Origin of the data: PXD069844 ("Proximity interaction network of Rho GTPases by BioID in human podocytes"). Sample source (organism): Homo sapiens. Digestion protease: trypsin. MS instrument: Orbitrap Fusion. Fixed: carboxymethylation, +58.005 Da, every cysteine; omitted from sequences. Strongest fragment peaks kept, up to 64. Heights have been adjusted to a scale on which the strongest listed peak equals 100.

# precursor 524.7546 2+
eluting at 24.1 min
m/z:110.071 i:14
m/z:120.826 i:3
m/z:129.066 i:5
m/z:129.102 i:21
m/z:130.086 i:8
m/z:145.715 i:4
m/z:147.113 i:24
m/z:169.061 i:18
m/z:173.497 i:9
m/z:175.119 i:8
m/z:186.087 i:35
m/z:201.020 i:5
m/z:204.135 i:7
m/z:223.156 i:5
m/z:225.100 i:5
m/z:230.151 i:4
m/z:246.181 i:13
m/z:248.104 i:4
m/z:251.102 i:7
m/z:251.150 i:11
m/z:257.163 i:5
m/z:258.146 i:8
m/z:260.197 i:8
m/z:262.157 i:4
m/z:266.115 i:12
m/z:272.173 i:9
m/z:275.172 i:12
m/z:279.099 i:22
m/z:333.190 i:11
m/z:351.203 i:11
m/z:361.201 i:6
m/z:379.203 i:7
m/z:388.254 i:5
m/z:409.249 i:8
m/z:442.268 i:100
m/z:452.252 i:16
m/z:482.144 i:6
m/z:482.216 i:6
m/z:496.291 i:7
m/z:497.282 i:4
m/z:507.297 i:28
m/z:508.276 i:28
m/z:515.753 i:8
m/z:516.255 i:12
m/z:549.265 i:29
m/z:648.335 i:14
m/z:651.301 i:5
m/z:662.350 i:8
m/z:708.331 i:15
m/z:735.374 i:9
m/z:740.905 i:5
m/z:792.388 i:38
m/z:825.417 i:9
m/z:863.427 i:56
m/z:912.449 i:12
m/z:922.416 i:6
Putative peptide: GQAGSVSESAR, 99%
Modified residues: none | Calculated monoisotopic mass: 1047.4945 Da | Mass error: +0.1 ppm | Protein's organism: Homo sapiens | Neutral mass: 1047.495 Da | Order not fixed by the main ion series: G1-Q2, S7-E8, S9-A10
Fragment ions: [(169.061, "b2-NH3"), (175.119, "y1"), (186.087, "b2"), (333.190, "y3"), (515.753, "p-H2O(2+)"), (549.265, "y5"), (648.335, "y6"), (735.374, "y7"), (792.388, "y8"), (863.427, "y9")]